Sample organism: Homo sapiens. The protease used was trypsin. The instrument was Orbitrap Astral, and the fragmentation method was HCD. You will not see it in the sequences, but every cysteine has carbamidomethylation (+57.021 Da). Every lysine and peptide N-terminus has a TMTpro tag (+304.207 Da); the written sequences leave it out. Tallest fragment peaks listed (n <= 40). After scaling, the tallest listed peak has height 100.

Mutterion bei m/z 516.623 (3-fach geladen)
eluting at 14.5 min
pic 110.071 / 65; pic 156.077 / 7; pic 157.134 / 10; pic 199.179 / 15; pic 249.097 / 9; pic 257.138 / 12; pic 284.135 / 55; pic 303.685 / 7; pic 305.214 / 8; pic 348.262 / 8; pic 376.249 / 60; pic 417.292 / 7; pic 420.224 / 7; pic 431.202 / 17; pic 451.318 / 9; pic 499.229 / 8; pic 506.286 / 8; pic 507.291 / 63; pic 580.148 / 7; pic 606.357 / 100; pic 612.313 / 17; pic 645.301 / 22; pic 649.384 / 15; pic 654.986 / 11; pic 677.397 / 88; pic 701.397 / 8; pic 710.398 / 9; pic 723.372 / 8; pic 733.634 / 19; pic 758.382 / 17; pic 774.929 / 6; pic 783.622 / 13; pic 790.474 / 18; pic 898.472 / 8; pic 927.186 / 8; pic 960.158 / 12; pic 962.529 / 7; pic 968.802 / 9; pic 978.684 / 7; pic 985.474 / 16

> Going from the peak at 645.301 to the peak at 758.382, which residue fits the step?
The difference is 113.081, which corresponds to leucine or isoleucine (L/I), residue mass 113.084.

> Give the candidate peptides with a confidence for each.
AMVALIDVFHQ
Estimated confidence: almost certain, 99%

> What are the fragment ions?
110.071 → H immonium
284.135 → y2+
305.214 → whole tag
376.249 → b1+
431.202 → y3+
499.229 → int(DVFH)
507.291 → b2+
606.357 → b3+
645.301 → y5+
677.397 → b4+
701.397 → b10++
758.382 → y6+
790.474 → b5+

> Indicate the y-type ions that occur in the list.
y2, y3, y5 and y6.

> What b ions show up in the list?
b1, b2, b3, b4, b5 and b10.